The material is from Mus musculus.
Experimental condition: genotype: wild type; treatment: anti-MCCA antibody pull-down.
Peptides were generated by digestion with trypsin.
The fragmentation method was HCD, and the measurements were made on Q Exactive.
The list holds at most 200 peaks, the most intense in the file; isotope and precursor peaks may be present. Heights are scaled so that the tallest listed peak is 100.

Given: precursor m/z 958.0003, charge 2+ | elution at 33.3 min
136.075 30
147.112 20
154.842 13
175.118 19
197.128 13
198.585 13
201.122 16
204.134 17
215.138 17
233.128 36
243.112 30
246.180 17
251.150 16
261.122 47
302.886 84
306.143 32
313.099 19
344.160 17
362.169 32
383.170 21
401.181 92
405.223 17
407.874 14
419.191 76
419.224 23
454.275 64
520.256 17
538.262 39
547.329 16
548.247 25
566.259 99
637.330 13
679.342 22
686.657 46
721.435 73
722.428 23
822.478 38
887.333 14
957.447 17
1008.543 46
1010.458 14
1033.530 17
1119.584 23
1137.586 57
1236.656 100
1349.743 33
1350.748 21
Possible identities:
1) [Acetyl]-AFTGFIVEADTPGIHIGK	fairly high, 90%
Mods: acetylation on the N-terminus; Chemical formula: C89H135N21O26; Calculated mass: 1913.9887 Da; Precursor mass error: -1.4 ppm; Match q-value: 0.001; Protein: Medium-chain specific acyl-CoA dehydrogenase, mitochondrial (Acadm, P45952); Measured neutral mass: 1913.986 Da
Interpreted peaks:
- 1236.656: y12+
- 566.259: b5+
- 401.181: b4-H2O+
- 419.191: b4+
- 721.435: y7+
- 454.275: y4+
- 1137.586: y11+
- 261.122: b2+
- 1008.543: y10+
- 538.262: a5+
- 822.478: y8+
- 233.128: a2+
- 1349.743: y13+
- 306.143: internal FTG
- 362.169: b3+
- 243.112: b2-H2O+
- 548.247: b5-H2O+
- 1119.584: y11-H2O+
- 419.224: internal TGFI
- 679.342: b6+
- 1350.748: y13+ isotope
- 147.112: y1+
- 204.134: y2+
- 405.223: internal PGIH
- 344.160: b3-H2O+
- 251.150: internal IH